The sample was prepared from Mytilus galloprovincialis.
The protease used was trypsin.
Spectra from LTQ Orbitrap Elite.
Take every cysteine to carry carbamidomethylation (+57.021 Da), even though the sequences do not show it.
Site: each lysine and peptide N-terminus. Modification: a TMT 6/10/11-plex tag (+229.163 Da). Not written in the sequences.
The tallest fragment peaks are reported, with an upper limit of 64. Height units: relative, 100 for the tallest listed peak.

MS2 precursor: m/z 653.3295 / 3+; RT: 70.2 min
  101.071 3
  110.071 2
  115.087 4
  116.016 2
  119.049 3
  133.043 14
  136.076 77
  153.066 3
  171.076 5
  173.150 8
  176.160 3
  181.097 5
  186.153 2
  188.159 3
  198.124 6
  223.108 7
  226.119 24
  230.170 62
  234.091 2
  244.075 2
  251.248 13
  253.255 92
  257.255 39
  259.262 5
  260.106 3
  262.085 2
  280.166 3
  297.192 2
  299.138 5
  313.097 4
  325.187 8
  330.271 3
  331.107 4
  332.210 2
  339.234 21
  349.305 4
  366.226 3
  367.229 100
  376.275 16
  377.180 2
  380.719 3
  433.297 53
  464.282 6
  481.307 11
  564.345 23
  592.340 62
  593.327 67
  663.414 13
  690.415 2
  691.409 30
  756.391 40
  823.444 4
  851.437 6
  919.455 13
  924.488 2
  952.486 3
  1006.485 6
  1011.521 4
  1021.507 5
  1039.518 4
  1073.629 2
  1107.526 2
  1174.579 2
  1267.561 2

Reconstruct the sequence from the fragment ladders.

Precursor: m/z 653.3295; charge: 3+; neutral mass: 1956.967 Da.

y ions, from the C-terminus, starting at water plus a proton (19.018):
y1 376.275: +357.257 = K(+229.16)
y2 433.297: +57.022 = G
y3 593.327: +160.030 = C(+57.02)
y4 756.391: +163.064 = Y
y5 919.455: +163.064 = Y
y6 1006.485: +87.030 = S
y7 1107.526: +101.041 = T
y8 1267.561: +160.035 = C(+57.02)
From the last y ion up to MH+: 690.41 = a stretch that the mass alone does not identify

The b ions, taken from the N-terminus, build up from a proton (1.007):
b1 367.229: +366.222 = H with the terminal +229.16
b2 464.282: +97.053 = P
b3 592.340: +128.058 = Q
b4 691.409: +99.069 = V
b5 851.437: +160.028 = C(+57.02)
b6 952.486: +101.049 = T
b7 1039.518: +87.032 = S

Match: HPQVCTSYYCGK, calculated mass 1956.959 Da.

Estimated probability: 99%
Peak identities: 376.275 y1; 433.297 y2; 593.327 y3; 756.391 y4; 919.455 y5; 1006.485 y6; 1107.526 y7; 1267.561 y8; 367.229 b1; 464.282 b2; 592.340 b3; 691.409 b4; 851.437 b5; 952.486 b6; 1039.518 b7; 1021.507 b7-H2O; 339.234 a1; 564.345 a3; 663.414 a4; 823.444 a5; 924.488 a6; 1011.521 a7; 198.124 internal-PQ-CO; 226.119 internal-PQ; 234.091 internal-CT-CO; 244.075 internal-CT-H2O; 260.106 internal-VC; 262.085 internal-CT; 325.187 internal-PQV; 101.071 imm(Q); 110.071 imm(H); 133.043 imm(C(cam)); 136.076 imm(Y); 230.170 cleaved tag